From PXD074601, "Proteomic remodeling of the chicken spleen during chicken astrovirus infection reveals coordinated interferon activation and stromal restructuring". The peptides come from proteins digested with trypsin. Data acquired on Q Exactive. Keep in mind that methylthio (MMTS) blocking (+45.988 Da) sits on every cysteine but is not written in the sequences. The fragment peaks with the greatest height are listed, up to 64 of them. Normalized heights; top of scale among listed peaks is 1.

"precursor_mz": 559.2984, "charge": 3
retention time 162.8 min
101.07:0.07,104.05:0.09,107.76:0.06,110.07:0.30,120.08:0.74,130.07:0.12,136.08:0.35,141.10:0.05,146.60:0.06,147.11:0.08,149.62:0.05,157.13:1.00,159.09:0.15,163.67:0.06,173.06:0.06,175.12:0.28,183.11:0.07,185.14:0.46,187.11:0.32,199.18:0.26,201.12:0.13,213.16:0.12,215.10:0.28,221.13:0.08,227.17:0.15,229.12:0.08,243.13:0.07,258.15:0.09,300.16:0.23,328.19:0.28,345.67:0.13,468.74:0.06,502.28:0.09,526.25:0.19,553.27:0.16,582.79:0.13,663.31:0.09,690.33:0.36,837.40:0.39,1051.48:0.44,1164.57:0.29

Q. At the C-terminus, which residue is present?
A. Arginine (R)

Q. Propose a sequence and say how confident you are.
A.
- AIDVIIDVFHQYSR 99%

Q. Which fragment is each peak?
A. 101.07 imm(Q), 110.07 imm(H), 120.08 imm(F), 136.08 imm(Y), 157.13 a2+, 175.12 y1+, 187.11 internal DV-CO, 199.18 internal II-CO, 201.12 internal ID-CO, 213.16 internal VI, 215.10 internal DV, 227.17 internal II, 229.12 internal ID, 300.16 b3+, 328.19 internal IDV, 345.67 y5++, 468.74 y7++, 526.25 y8++, 553.27 y4+, 582.79 y9++, 690.33 y5+, 837.40 y6+, 1051.48 y8+, 1164.57 y9+

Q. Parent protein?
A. Protein MRP-126 (P28318), residues 17 to 30 (other genes whose proteins hold it: 1).